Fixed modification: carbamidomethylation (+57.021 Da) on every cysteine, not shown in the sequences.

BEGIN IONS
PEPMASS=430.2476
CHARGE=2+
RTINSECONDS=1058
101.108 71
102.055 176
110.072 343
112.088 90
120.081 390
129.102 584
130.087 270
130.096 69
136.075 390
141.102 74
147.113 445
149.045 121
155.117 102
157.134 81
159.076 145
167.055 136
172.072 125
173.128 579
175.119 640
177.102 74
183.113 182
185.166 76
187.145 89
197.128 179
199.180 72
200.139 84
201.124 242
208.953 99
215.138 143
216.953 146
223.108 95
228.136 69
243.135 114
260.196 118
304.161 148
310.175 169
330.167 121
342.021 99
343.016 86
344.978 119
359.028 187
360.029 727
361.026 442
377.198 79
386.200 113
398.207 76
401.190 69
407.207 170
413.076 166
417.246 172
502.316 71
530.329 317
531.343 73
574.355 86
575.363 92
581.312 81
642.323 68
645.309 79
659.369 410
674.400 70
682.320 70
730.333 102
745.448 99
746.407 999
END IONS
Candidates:
  ISEILER (98%)
Precursor error: -0.5 ppm
Explained intensity: 33%
Cleavages seen: 6 of 6
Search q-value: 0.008
Protein: RPN1 N-terminal domain-containing protein (H312_03248, A0A059EWV9)
Protein positions: 655-661
Protein's organism: Anncaliia algerae
Observed mass: 858.481 Da
Peak annotations: 175.119 y(1) | 304.161 y(2) | 417.246 y(3) | 530.329 y(4) | 659.369 y(5) | 746.407 y(6) | 201.124 b(2) | 330.167 b(3) | 183.113 b(2)-H2O | 173.128 a(2) | 102.055 Imm-E | 112.088 Imm-R-NH3

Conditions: Species: Anncaliia algerae. Conditions of this sample: material: purified polar tubes from germinated spores; extract: 2.5% SDS extract. Peptides were generated by digestion with trypsin. Fragment spectra were generated by HCD and measured on Q Exactive HF.